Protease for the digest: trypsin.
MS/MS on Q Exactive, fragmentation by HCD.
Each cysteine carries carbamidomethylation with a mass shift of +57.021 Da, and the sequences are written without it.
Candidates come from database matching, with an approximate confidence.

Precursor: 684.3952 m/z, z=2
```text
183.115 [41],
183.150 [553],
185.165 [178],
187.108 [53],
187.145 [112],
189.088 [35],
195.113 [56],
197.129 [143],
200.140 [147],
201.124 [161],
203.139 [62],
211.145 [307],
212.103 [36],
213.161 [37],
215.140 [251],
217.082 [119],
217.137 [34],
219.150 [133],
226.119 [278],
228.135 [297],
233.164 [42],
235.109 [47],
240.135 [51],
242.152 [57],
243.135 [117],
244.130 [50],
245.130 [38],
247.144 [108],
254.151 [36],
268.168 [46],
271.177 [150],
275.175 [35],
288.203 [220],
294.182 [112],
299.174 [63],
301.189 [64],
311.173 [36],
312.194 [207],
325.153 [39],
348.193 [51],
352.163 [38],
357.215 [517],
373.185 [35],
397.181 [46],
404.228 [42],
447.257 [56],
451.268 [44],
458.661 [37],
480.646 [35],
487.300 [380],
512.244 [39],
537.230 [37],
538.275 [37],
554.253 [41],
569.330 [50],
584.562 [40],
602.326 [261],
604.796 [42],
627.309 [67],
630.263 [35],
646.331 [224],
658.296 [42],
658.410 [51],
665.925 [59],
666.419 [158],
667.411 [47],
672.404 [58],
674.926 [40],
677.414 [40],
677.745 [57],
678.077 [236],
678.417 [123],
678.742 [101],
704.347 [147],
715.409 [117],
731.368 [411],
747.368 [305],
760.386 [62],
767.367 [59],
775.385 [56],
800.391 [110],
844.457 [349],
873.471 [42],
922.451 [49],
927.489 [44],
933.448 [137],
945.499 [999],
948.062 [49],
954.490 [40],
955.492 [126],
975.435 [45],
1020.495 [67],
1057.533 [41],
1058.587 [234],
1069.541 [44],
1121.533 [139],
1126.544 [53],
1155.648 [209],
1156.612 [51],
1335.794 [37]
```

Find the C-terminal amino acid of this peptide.
R = arginine.

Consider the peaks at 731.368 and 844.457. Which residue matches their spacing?
The distance between the peaks is 113.089, which fits the residue mass of leucine or isoleucine (L/I), 113.084.

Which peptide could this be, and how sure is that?
LVPLTIEDAQIR
Probability correct: 0.90

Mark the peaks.
288.203 -> y2+, 487.300 -> y4+, 602.326 -> y5+, 731.368 -> y6+, 844.457 -> y7+, 945.499 -> y8+, 1058.587 -> y9+, 1155.648 -> y10+, 213.161 -> b2+, 271.177 -> y2-NH3+, 927.489 -> y8-H2O+, 185.165 -> a2+, 294.182 -> internal PLT-H2O, 312.194 -> internal PLT

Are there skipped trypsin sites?
Zero missed sites.